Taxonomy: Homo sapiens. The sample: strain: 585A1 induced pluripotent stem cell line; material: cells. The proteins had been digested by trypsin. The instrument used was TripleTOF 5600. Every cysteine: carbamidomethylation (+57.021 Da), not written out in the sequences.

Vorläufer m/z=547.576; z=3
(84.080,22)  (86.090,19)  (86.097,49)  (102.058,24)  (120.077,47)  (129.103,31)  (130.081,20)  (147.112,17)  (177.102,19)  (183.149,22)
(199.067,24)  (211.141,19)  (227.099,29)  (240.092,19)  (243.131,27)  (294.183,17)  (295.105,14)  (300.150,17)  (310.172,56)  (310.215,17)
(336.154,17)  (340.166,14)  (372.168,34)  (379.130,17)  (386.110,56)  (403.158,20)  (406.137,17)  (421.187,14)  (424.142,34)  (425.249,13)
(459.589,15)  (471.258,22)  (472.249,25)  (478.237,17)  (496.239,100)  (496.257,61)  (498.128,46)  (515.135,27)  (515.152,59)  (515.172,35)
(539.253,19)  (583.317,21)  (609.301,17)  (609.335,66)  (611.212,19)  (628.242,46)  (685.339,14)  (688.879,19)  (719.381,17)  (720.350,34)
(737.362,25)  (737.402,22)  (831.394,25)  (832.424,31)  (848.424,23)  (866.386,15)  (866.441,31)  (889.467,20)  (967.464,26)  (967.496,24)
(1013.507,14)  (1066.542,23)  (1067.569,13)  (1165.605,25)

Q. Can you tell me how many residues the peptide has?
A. The peptide has 13 residues.

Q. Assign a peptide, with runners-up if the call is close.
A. (pyro)-QNCELFEQLGEYK [99%]

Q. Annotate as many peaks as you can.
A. immonium K-NH3 (84.08), immonium L/I (86.10), y1-H2O (129.10), y1 (147.11), y2 (310.17), b3 (386.11), y4-H2O (478.24), y4 (496.24), b4-NH3 (498.13), b4 (515.15), y5 (609.34), b5-NH3 (611.21), b5 (628.24), y6-H2O (719.38), y6-NH3 (720.35), y7-H2O (848.42), y7 (866.44), y8 (1013.51)

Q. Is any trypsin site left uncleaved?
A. Count: 0.

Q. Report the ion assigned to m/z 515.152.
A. The ion b4 accounts for m/z 515.152: the first 4 residues (QNCE), charge 1+.